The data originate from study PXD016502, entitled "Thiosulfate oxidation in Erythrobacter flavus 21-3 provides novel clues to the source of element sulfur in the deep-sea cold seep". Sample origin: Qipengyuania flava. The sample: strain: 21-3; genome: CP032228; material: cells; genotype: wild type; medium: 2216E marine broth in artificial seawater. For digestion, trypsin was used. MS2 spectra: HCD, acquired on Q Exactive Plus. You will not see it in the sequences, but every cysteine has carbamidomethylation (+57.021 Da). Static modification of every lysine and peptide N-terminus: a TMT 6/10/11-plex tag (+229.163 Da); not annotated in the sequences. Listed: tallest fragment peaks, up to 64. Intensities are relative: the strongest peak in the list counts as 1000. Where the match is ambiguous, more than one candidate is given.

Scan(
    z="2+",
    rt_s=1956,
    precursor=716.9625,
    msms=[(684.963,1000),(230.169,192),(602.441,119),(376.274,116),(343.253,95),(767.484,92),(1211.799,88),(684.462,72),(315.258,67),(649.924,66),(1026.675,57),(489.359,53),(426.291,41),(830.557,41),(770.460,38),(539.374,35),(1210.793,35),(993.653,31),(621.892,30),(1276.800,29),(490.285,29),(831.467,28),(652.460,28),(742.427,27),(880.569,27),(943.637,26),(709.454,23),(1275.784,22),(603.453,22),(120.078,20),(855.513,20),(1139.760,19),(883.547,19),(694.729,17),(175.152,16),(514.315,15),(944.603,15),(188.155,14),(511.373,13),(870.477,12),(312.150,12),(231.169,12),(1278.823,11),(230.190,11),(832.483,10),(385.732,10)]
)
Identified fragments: y1 = 376.274; y2 = 489.359; y3 = 602.441; y5 = 830.557; y6 = 943.637; b1 = 343.253; b2 = 490.285; y7-CH4SO = 1026.675; b2-CH4SO = 426.291; b3-CH4SO = 539.374; b4-CH4SO = 652.460; b5-CH4SO = 767.484; b6-CH4SO = 880.569; b7-CH4SO = 993.653; a1 = 315.258; p-CH4SO++ = 684.963; intact tag = 230.169
Likeliest peptide: LM(ox)LLDLLK
How sure: near certain, 99%
Calculated monoisotopic mass: 1431.9141 Da; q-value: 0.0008; Measured neutral mass: 1431.910 Da; Order taken from the database: L4-D5